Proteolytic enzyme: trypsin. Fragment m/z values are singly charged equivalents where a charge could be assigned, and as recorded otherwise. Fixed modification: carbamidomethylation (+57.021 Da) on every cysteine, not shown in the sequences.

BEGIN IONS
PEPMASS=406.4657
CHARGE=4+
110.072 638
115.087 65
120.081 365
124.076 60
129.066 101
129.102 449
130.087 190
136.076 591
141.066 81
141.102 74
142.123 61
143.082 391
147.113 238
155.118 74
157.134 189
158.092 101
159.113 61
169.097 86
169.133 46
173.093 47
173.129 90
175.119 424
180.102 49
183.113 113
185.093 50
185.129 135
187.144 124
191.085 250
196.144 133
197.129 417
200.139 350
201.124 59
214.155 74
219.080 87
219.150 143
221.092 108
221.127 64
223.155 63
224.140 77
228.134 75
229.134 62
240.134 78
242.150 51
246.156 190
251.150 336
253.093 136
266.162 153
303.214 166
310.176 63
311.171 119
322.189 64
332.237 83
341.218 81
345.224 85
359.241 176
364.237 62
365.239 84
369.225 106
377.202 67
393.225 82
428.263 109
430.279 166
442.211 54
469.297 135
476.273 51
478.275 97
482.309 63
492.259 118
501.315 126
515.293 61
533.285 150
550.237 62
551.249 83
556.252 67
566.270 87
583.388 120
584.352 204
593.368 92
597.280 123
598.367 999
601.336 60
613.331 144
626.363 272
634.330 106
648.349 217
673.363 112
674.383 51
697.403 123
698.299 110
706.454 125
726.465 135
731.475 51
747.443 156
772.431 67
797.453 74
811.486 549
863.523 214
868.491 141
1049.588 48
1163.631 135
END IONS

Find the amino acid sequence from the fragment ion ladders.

The neutral mass calculated from the precursor m/z 406.4657 and charge 4+ is 1621.834 Da.

The y ions, taken from the C-terminus, build up from water plus a proton (19.018):
y1 175.119: +156.101 = R
y2 246.156: +71.037 = A
y3 359.241: +113.085 = L/I
y4 430.279: +71.038 = A
y5 501.315: +71.036 = A
y6 598.367: +97.052 = P
y7 726.465: +128.098 = K
y8 863.523: +137.058 = H
y ion 1049.588: +186.065 = a gap that could be W, or A + D, or E + G
y ion 1163.631: +114.043 = N
Beyond the last y ion, up to the whole peptide (MH+): 459.21 = an unassigned stretch

Together the steps give {459.21}N{186.065}HKPAALAR, with each open stretch written as its mass. Leu and Ile weigh the same, so both are written L.

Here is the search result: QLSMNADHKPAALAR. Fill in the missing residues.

459.21: QLSM, 459.215 by calculation
186.065: AD, 186.064 by calculation
Its calculated mass is 1621.836 Da, and the precursor gives 1621.834.

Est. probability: 99%
Explained peaks:
598.367  y6
110.072  imm(H)
175.119  y1
863.523  y8
246.156  y2
359.241  y3
430.279  y4
726.465  y7
1163.631  y11
501.315  y5
311.171  b3-H2O
158.092  y1-NH3
240.134  int PAA
224.140  b2-H2O
214.155  a2
556.252  b5-H2O
442.211  b4-H2O
242.150  b2
1049.588  y10